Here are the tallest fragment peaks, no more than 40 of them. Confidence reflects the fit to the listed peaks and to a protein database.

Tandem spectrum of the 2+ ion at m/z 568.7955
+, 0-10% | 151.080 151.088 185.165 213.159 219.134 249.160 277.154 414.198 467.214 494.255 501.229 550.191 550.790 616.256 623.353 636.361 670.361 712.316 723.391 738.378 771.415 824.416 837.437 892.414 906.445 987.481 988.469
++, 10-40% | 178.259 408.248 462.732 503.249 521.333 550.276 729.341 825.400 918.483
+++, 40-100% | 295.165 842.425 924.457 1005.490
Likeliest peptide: AEVNSDLIYI
Probability correct: 99%
Elemental formula: C51H81N11O18 | Protein's organism: Homo sapiens | Order not fixed by the main ion series: A1-V3
Assigned peaks: y2-H2O (277.154) | y2 (295.165) | y3 (408.248) | b4 (414.198) | b5 (501.229) | y4 (521.333) | b6 (616.256) | y5 (636.361) | b7-NH3 (712.316) | y6 (723.391) | b7 (729.341) | b8-H2O (824.416) | b8-NH3 (825.400) | y7 (837.437) | b8 (842.425) | b9-H2O (987.481) | b9-NH3 (988.469) | b9 (1005.490)
Another precursor seems to contribute: VLWDRTFSL, 2+, precursor 568.81. Ions: b2 (213.159) | y2 (219.134) | y5 (623.353) | y6 (738.378) | b6 (771.415) | b7 (918.483) | y7 (924.457)

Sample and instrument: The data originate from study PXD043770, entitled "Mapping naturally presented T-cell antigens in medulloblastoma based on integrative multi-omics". This sample is of Homo sapiens origin. Sample conditions: material: brain tumor tissue; clinical group: medulloblastoma; extract: HLA class I immunoprecipitation (W6/32). No protease was added before measurement. The mass spectrometer used was Orbitrap Fusion Lumos, with CID as the fragmentation method.